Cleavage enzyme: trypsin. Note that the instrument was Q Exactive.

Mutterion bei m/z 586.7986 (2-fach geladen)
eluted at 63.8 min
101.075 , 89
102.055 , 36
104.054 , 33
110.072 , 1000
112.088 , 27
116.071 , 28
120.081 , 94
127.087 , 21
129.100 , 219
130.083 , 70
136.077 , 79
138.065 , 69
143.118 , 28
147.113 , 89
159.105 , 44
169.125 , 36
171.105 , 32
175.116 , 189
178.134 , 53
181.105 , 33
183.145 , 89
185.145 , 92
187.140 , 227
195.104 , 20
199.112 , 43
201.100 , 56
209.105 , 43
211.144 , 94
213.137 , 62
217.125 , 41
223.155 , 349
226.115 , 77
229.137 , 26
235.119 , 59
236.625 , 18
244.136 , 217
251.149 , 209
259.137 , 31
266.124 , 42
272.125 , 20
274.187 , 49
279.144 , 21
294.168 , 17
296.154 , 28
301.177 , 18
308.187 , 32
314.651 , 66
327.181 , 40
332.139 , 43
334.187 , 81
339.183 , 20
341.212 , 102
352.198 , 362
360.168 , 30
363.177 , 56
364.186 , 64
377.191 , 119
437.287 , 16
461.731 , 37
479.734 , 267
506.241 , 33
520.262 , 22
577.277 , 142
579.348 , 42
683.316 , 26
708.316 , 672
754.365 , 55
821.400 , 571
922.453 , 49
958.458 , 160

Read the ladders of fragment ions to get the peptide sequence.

For the precursor at m/z 586.7986 in charge state 2+, the neutral mass is 1171.583 Da.

y series | from C-terminus | start H2O + H+ (19.018):
y1 175.116: +156.098 = R
y3 377.191: +202.075 = perhaps A + M, or D + S (order unknown)
y4 506.241: +129.050 = E
y5 577.277: +71.036 = A
y6 708.316: +131.039 = M
y7 821.400: +113.084 = L/I
y8 958.458: +137.058 = H
Taking the last y ion from MH+ leaves 214.13 = perhaps L/I + T (order unknown)

These steps get as far as <214.13>HLMAE<202.075>R, leaving the gaps open. L = Leu or Ile.

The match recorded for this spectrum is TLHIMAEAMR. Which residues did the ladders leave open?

TL weighs 214.132, for the gap of 214.13.
AM weighs 202.078, for the gap of 202.075.
The peptide's calculated mass is 1171.584 Da.

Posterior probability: 0.99
Labelled peaks: 110.07 imm(H) | 708.32 y6 | 821.40 y7 | 352.20 b3 | 223.16 LH-CO internal | 479.73 y8(2+) | 251.15 LH internal | 175.12 y1 | 958.46 y8 | 577.28 y5 | 377.19 y3 | 334.19 b6(2+) | 102.06 imm(E) | 104.05 imm(M) | 506.24 y4 | 360.17 y3-NH3 | 112.09 imm(R-NH3) | 272.13 AEA internal